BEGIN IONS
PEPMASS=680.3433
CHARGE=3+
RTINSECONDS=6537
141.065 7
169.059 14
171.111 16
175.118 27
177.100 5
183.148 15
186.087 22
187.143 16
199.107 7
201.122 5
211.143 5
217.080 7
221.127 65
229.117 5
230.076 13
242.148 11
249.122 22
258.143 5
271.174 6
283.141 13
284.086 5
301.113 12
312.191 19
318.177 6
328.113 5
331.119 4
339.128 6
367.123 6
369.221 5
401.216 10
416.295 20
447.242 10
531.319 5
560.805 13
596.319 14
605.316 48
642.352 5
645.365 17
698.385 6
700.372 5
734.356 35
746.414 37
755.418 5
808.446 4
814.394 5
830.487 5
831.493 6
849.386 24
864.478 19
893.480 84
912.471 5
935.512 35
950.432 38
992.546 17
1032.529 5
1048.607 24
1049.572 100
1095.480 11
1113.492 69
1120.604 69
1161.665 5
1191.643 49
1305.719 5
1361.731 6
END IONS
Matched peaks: 169.06 is b2-17; 171.11 is internal-GL; 175.12 is y1; 186.09 is b2; 201.12 is internal-DL-28; 217.08 is internal-DT; 229.12 is internal-DL; 230.08 is internal-ND; 242.15 is internal-GLA; 284.09 is b3-17; 301.11 is b3; 318.18 is internal-FGL; 416.30 is y3; 447.24 is y7^2; 531.32 is y4; 560.81 is y10^2; 596.32 is y11^2; 645.37 is y5; 746.41 is y6; 893.48 is y7; 992.55 is y8; 1049.57 is y9; 1120.60 is y10; 1191.64 is y11
Peptide call: ANDTEFGLAAGVFTNDLKR (99%)
PTMs: none | Intensity explained: 49% | Bonds covered: 12 of 18 | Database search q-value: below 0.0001
Further peaks fit a co-eluting peptide: TFYTDEPWFR (2+), giving 249.12 is b2; 605.32 is y4; 734.36 is y5; 849.39 is y6; 950.43 is y7; 1113.49 is y8

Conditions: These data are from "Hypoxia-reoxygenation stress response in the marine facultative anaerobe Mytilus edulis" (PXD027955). The material is from Mytilus edulis. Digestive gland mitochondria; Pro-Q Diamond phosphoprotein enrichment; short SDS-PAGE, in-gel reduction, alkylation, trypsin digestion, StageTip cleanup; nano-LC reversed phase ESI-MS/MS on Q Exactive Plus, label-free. Sample conditions: material: digestive gland mitochondria; extract: phosphoprotein enrichment; treatment: normoxic control. Proteins were subjected to digestion with trypsin.